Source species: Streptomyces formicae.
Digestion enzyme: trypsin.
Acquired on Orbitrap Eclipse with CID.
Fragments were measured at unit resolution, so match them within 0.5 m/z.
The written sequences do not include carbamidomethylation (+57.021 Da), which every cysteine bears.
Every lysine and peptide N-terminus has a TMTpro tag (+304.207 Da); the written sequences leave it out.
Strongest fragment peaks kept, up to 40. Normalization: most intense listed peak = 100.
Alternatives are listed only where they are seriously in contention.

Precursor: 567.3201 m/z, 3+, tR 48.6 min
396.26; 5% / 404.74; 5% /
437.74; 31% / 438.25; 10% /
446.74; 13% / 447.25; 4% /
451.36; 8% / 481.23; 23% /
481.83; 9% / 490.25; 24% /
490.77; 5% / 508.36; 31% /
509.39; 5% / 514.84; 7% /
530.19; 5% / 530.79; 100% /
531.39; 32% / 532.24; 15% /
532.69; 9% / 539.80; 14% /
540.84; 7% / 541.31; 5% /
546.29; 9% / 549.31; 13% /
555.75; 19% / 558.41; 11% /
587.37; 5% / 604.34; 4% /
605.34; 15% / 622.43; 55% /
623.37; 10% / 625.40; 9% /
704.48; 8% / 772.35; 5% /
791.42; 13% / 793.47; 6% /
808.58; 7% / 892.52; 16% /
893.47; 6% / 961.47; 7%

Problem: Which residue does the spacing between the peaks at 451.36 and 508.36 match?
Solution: With a residue mass of 57.02, glycine (G) matches the gap of 57.00.

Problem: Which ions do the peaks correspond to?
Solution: 451.36 = y1, 508.36 = y2, 622.43 = y3, 808.58 = y5, 404.74 = y5^2, 793.47 = b5, 892.52 = b6, 446.74 = b6^2, 539.80 = b8^2, 625.40 = b10^2, 605.34 = y3-17, 704.48 = y4-17, 437.74 = b6-18^2, 961.47 = b7-18, 481.23 = b7-18^2, 530.79 = b8-18^2, 490.25 = b7^2 or y2-18, 509.39 = y2 iso1, 623.37 = y3 iso1, 893.47 = b6 iso1

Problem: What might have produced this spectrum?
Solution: DSNATVSVNGK [high]

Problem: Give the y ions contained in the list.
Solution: y1, y2, y3 and y5.

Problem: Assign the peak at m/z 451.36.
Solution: The peak at m/z 451.36 is y1: the last residue (K), charge 1+.